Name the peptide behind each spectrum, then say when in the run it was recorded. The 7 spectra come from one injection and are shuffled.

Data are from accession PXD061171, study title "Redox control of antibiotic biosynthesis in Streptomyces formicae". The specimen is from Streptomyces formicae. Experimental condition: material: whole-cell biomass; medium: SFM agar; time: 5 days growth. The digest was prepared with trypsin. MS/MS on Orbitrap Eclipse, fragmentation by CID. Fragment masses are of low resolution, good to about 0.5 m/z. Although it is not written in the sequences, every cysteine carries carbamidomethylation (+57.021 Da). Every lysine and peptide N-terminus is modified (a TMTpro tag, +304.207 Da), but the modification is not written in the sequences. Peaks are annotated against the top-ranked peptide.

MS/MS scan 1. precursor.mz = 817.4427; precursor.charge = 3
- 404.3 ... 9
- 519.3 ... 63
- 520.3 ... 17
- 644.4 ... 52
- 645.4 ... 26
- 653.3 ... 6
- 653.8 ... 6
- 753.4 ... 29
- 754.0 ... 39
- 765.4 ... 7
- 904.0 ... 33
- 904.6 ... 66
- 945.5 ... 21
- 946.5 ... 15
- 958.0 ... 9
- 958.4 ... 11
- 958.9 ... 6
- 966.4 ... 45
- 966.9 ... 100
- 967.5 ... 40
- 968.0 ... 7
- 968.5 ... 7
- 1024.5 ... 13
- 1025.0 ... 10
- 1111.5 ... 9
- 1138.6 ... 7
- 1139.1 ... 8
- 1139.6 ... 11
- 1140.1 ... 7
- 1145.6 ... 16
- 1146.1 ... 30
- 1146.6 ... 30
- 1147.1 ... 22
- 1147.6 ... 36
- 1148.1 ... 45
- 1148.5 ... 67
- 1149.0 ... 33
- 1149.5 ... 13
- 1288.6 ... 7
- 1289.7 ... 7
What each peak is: 644.4 -> y6+ | 653.8 -> y9++ +KND | 753.4 -> y11++ +AE | 966.9 -> y15++ | 404.3 -> b1+ +V | 519.3 -> b2+ +D | 945.5 -> b6+ | 1145.6 -> b8+ +AE | 904.0 -> b11++ +KND | 1025.0 -> b14++ +GAL | 1139.1 -> b16++ +NN | 958.0 -> y15-NH3++ or y15-H2O++ | 520.3 -> b2+ isotope | 645.4 -> y6+ isotope | 946.5 -> b6+ isotope
Ranked matches:
1. VDPLTDAEKNDGALNNR: 99%
RT (min): 63.2

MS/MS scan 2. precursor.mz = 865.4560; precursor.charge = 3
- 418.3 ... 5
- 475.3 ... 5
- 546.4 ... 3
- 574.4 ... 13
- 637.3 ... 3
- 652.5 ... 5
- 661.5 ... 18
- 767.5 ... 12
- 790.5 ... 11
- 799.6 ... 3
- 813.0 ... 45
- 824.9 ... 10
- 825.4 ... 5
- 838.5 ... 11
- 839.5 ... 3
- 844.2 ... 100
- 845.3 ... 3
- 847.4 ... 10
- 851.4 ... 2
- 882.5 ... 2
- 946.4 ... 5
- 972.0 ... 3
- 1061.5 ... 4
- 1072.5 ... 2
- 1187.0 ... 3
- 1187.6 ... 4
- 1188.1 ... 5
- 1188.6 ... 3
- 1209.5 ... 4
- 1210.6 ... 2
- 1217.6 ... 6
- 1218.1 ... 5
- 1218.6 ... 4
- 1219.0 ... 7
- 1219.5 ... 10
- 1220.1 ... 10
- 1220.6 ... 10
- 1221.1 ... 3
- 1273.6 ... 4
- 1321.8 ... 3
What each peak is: 799.6 -> y4+ | 946.4 -> y5+ +M[+15.9949] | 1061.5 -> y6+ +D | 1273.6 -> y8+ +PD | 637.3 -> y8++ | 851.4 -> b3+ +GGK | 1321.8 -> b7+ | 661.5 -> b7++ | 767.5 -> b9++ +PD | 824.9 -> b10++ +D | 972.0 -> b12++ +M[+15.9949]F | 1072.5 -> b14++ +SN
Ranked matches:
1. GGKPVCNPDDM[+15.9949]FSNK: 99%
RT (min): 54.5

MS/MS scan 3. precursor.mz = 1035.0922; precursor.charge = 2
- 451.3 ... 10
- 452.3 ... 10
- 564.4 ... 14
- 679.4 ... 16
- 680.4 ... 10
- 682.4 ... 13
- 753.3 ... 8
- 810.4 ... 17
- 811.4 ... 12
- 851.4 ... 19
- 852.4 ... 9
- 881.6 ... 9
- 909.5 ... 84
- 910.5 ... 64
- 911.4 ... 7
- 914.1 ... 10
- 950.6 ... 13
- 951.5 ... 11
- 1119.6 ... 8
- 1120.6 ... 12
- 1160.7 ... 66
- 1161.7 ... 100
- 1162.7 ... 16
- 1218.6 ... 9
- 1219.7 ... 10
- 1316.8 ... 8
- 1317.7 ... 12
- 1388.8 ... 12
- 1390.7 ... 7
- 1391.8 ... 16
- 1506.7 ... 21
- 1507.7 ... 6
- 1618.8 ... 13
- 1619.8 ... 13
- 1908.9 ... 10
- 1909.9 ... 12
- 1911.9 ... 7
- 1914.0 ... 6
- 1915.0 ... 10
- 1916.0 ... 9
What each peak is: 451.3 -> y1+ +K | 564.4 -> y2+ +I | 679.4 -> y3+ +D | 851.4 -> y5+ +GD | 950.6 -> y6+ +V | 1160.7 -> y8+ +PI | 1316.8 -> y10+ +GV | 452.3 -> b1+ +F | 682.4 -> b3+ +TE | 753.3 -> b4+ +A | 810.4 -> b5+ +G | 909.5 -> b6+ +V | 1119.6 -> b8+ +PI | 1218.6 -> b9+ +V | 1390.7 -> b11+ +GD | 1618.8 -> b13+ +DI | 881.6 -> a6+ | 852.4 -> y5+ isotope | 1619.8 -> b13+ isotope
Ranked matches:
1. FTEAGVPIVGDDIK: 99%
RT (min): 83.8

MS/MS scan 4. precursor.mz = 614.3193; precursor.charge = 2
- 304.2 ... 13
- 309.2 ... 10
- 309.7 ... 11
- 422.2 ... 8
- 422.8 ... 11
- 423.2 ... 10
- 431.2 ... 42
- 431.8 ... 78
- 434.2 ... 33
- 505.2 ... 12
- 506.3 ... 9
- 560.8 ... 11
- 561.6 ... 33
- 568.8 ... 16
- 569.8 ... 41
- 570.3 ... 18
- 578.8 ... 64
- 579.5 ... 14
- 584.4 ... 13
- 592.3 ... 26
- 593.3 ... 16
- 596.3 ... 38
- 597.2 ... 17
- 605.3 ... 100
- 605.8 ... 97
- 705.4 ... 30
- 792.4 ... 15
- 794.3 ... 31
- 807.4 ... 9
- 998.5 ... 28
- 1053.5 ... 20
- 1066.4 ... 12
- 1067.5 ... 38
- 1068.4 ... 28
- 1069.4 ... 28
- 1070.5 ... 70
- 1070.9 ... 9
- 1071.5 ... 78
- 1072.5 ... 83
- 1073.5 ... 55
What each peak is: 794.3 -> y7+ | 434.2 -> b1+ +E | 592.3 -> b3+ +TG | 705.4 -> b4+ +I | 792.4 -> b5+ +S | 1053.5 -> b7+ +CT | 505.2 -> y4-H2O+ | 309.7 -> y5-H2O++ | 605.3 -> precursor-H2O++
Ranked matches:
1. ETGISCTR: 99%
RT (min): 36.3

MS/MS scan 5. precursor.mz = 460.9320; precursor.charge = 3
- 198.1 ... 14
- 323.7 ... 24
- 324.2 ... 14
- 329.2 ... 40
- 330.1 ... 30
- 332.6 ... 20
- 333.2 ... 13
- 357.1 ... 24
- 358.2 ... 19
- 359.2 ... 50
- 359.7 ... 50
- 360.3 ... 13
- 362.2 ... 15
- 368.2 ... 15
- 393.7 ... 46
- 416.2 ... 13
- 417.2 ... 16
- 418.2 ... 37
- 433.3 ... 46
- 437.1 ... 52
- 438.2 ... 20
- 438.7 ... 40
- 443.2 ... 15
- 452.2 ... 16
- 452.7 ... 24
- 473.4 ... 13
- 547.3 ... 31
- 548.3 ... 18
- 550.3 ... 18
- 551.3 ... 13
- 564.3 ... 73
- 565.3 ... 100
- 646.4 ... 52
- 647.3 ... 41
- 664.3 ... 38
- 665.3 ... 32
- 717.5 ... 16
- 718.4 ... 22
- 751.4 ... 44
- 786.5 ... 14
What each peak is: 437.1 -> y3+ +DFR | 550.3 -> y4+ +L | 664.3 -> y5+ +N | 332.6 -> y5++ | 368.2 -> y6++ +A | 418.2 -> b1+ +L | 547.3 -> b2+ +E | 646.4 -> b3+ +V | 717.5 -> b4+ +A | 359.2 -> b4++ | 416.2 -> b5++ +N | 323.7 -> y5-H2O++ or b3++ | 438.2 -> y3+ isotope
Ranked matches:
1. LEVANLDFR: 99%
RT (min): 79.8

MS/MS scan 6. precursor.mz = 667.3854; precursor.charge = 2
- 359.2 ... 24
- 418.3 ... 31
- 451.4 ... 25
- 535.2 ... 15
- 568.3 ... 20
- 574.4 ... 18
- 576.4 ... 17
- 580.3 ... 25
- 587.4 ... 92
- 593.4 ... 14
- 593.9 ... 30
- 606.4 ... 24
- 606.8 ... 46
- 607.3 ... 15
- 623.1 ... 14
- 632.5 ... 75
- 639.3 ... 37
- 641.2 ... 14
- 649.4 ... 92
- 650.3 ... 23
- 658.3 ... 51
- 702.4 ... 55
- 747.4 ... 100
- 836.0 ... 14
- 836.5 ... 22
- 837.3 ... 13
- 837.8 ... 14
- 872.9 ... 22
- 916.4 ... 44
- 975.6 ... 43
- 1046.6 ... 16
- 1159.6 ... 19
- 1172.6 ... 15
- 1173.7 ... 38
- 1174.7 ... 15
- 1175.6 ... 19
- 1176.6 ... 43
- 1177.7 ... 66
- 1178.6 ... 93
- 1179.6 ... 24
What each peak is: 359.2 -> y3+ +ALR | 587.4 -> y5+ +VE | 702.4 -> y6+ +D | 916.4 -> y8+ +VD | 418.3 -> b1+ +I | 632.5 -> b3+ +VD | 747.4 -> b4+ +D | 975.6 -> b6+ +VE | 1046.6 -> b7+ +A | 1159.6 -> b8+ +L | 658.3 -> precursor-H2O++
Ranked matches:
1. IVDDVEALR: 90%
2. LVDDVEALR: 10%
RT (min): 74.1

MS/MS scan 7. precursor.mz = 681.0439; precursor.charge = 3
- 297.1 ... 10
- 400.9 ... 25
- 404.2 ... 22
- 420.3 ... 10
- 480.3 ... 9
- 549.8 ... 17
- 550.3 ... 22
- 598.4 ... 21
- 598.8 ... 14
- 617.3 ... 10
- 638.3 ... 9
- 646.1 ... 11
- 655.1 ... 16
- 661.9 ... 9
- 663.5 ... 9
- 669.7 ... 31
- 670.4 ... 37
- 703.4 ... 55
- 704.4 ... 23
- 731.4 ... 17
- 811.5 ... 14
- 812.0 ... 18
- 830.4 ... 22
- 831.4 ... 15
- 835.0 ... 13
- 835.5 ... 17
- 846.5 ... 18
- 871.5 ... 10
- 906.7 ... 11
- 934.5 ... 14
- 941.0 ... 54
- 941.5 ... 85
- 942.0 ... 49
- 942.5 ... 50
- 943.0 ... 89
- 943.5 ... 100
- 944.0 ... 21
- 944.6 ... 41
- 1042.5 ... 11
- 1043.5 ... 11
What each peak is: 480.3 -> y4+ | 617.3 -> y5+ +H | 731.4 -> y6+ +N | 830.4 -> y7+ +V | 943.5 -> y8+ +I | 1042.5 -> y9+ +V | 669.7 -> y12++ +PAQ | 404.2 -> b1+ +V | 703.4 -> b4+ +PSD | 400.9 -> b5++ +P | 871.5 -> b6+ +A | 550.3 -> b8++ +QV | 704.4 -> b4+ isotope | 831.4 -> y7+ isotope
Ranked matches:
1. VPSDPAQVIVNHASFR: 99%
RT (min): 73.4